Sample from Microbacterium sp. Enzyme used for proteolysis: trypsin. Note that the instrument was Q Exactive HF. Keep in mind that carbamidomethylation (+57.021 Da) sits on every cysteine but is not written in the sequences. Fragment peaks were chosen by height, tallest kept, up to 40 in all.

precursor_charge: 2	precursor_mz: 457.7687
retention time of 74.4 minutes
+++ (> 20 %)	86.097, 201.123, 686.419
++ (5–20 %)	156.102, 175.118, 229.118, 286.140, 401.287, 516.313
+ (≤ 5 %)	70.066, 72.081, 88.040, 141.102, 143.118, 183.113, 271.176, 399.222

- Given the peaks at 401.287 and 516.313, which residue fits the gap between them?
  The spacing comes out at 115.026. That corresponds to aspartate (D), residue mass 115.027.

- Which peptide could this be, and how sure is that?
  DIGIDIIR
Estimated probability: 98%

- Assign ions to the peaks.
  86.097: immonium L/I, 88.040: a1, 175.118: y1, 201.123: a2, 229.118: b2, 271.176: y2-NH3, 286.140: b3, 399.222: b4, 401.287: y3, 516.313: y4, 686.419: y6

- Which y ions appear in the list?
  y1, y3, y4 and y6.

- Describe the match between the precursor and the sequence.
  Calculated m/z 457.7689 implies an error of -0.5 ppm.

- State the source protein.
  Carbamoyl phosphate synthase large chain (carB, A0A147F5A9, Microbacterium testaceum), residues 266 to 273 (shared; other genes: 1).

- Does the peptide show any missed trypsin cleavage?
  No missed cleavages.